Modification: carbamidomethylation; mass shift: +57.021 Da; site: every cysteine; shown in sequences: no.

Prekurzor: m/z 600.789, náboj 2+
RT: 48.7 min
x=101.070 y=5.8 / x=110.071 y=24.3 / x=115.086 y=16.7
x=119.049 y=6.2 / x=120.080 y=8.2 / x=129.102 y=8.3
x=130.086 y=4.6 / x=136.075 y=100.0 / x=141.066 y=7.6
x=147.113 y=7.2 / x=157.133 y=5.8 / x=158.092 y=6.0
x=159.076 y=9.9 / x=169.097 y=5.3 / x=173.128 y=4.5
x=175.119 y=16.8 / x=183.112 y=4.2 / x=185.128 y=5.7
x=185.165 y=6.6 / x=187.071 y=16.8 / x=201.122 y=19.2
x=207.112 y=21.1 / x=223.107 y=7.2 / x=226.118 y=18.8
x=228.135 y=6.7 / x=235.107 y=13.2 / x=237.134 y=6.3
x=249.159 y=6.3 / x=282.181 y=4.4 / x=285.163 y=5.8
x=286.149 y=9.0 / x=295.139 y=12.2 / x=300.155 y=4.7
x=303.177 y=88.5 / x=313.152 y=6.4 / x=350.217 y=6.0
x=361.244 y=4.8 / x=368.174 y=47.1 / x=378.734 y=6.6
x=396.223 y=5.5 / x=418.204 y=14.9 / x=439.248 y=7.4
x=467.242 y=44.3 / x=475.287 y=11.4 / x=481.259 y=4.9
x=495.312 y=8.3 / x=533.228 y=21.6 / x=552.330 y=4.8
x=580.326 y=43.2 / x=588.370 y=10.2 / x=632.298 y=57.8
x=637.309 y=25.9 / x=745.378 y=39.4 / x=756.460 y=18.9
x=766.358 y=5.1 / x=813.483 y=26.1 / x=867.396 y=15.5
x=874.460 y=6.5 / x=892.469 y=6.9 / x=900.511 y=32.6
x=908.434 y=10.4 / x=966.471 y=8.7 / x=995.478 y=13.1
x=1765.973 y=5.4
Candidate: AYVTEPMFSR
Estimated probability: 0.99
Runners-up: nothing close
Chemical formula: C54H81N13O16S
Theoretical neutral mass: 1199.5645 Da
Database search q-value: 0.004
Source protein: Methyl-accepting chemotaxis protein (HMPREF9195_00046, A0AA87NS63)
Neutral mass: 1199.563 Da
Assigned peaks: 175.119 -> y1 +R, 637.309 -> y5, 766.358 -> y6 +E, 867.396 -> y7 +T, 966.471 -> y8 +V, 235.107 -> b2 +AY, 158.092 -> y1-NH3, 207.112 -> a2, 120.080 -> imm F, 136.075 -> imm Y
Further peaks fit a co-eluting peptide: VMHVIPQSYIVDDQR (3+), giving 303.177 -> y2, 368.174 -> b3, 418.204 -> y3, 467.242 -> b4, 533.228 -> y4, 580.326 -> b5, 632.298 -> y5, 745.378 -> y6, 892.469 -> b8, 995.478 -> y8

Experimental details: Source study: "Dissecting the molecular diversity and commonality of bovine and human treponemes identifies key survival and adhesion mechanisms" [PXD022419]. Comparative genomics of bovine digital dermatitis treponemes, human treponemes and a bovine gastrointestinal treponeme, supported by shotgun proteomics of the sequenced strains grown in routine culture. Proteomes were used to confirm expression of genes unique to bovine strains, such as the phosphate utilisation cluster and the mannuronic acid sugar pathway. Conditions of this sample: material: cell pellet. Protease used: trypsin. MS/MS acquired on Q Exactive.